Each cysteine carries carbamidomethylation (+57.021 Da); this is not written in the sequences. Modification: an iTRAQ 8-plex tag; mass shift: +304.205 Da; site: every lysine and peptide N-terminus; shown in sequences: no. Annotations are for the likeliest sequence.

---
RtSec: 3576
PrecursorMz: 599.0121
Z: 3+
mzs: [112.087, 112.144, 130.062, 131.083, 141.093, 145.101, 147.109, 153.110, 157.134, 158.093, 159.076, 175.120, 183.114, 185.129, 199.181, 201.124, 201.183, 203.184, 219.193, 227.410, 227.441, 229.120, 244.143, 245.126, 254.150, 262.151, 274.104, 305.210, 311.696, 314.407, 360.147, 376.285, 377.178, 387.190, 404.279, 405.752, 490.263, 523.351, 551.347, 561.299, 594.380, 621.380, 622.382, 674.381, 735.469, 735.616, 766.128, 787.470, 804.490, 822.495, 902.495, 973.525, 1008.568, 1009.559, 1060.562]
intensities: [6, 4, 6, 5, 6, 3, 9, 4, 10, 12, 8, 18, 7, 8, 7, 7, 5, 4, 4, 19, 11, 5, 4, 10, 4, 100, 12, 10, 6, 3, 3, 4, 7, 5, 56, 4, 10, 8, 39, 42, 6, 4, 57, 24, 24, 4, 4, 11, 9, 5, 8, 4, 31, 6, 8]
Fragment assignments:
  175.120 y1 +R
  262.151 y2 +S
  377.178 y3 +D
  490.263 y4 +I
  561.299 y5 +A
  674.381 y6 +I
  787.470 y7 +L
  902.495 y8 +N(deam)
  973.525 y9 +A
  1060.562 y10 +S
  404.279 b1 +V
  551.347 b2 +F
  622.382 b3 +A
  735.469 b4 +L
  822.495 b5 +S
  1008.568 b7 +AN(deam)
  158.093 y1-NH3
  244.143 y2-H2O
  245.126 y2-NH3
  360.147 y3-NH3
  804.490 b5-H2O
  376.285 a1
  523.351 a2
  594.380 a3
  131.083 int SA-CO
  157.134 int AL-CO
  159.076 int SA
  183.114 int LS-H2O
  185.129 int AL
  201.124 int LS
  229.120 int N(deam)L
  274.104 int SAN(deam)
  387.190 int LSAN(deam)
  112.087 imm. R-NH3
  305.210 whole tag
Potential peptides:
1. VFALSAN(deam)LIAIDSR	99%
Molecular formula: C74[13C]7H135N20[15N]O24
Calculated mass: 1794.0194 Da
Mass error: -2.7 ppm
Measured neutral mass: 1794.014 Da
Order not shown by the fragments: none

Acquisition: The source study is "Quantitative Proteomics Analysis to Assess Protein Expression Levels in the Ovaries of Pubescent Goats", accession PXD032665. The sample analysed here came from Capra hircus. Sample conditions: strain: Anhui white goat; material: ovary; itraq mix: prepubertal and pubertal ovaries. The digesting enzyme was trypsin. Data acquired on Q Exactive HF.